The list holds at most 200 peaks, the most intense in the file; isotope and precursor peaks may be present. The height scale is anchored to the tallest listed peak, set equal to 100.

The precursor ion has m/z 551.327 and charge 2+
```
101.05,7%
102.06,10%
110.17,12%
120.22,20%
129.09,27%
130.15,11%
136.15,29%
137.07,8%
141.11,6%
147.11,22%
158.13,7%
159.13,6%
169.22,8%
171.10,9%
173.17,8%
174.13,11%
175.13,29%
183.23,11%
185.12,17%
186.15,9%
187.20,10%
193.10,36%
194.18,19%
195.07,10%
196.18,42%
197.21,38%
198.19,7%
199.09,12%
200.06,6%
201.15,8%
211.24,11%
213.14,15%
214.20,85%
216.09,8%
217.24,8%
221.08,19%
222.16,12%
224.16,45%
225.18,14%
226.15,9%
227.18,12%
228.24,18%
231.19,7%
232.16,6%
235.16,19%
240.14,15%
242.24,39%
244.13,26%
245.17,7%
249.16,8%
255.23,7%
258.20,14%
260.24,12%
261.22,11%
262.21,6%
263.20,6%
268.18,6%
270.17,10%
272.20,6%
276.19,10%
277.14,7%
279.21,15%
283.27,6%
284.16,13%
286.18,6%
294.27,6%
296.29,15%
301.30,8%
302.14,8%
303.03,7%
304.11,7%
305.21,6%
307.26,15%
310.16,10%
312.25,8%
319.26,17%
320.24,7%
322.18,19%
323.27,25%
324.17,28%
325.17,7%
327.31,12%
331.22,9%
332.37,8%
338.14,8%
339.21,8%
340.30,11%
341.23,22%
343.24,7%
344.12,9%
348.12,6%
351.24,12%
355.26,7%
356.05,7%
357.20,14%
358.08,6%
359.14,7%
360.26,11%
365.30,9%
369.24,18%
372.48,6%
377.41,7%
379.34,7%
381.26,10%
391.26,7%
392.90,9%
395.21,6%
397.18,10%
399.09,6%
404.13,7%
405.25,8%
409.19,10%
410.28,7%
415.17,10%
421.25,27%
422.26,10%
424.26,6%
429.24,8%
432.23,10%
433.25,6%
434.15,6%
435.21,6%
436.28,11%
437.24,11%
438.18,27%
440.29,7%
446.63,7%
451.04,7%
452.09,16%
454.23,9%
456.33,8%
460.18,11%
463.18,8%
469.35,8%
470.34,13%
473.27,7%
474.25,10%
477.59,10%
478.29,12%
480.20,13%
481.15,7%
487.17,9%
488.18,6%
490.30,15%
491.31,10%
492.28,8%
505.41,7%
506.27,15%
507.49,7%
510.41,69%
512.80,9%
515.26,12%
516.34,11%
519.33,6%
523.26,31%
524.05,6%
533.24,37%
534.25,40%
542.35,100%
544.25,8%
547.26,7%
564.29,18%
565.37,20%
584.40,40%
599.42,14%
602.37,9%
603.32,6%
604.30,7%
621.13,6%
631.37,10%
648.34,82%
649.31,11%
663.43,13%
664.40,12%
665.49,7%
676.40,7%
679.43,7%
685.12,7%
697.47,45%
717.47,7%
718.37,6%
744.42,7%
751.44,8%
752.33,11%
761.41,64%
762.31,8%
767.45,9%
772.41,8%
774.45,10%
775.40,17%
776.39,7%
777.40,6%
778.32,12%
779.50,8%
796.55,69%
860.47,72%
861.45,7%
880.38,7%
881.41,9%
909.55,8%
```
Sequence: QIVLNLVM(ox)R, almost certain, 99%
Elemental formula: C48H88N14O13S | Calculated mass: 1100.6376 Da | Intensity explained: 27% | Bonds covered: 7 of 8 | From protein: Uncharacterized protein (SPN3US_0077, G5DEH0) | Location: 473-481 | Residues the ladder does not order: Q1-I2
Peak assignments: 101.05 = a1; 158.13 = y1-NH3; 175.13 = y1; 214.20 = a2; 224.16 = b2-H2O; 242.24 = b2; 322.18 = y2; 323.27 = b3-H2O; 324.17 = b3-NH3; 341.23 = b3; 421.25 = y3; 422.26 = y3 13C; 436.28 = b4-H2O; 454.23 = b4; 534.25 = y4; 542.35 = parent-H2O^2; 648.34 = y5; 649.31 = y5 13C; 663.43 = b6-H2O; 744.42 = y6-NH3; 761.41 = y6; 762.31 = y6 13C; 860.47 = y7; 861.45 = y7 13C; 909.55 = b8-H2O

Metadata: Organism: Salmonella phage SPN3US. Conditions of this sample: material: cells; medium: M9CA medium with glucose. The peptides come from proteins digested with trypsin. The spectra were recorded on Orbitrap Fusion Lumos. Low-resolution MS/MS; allow 0.5 m/z on fragment masses.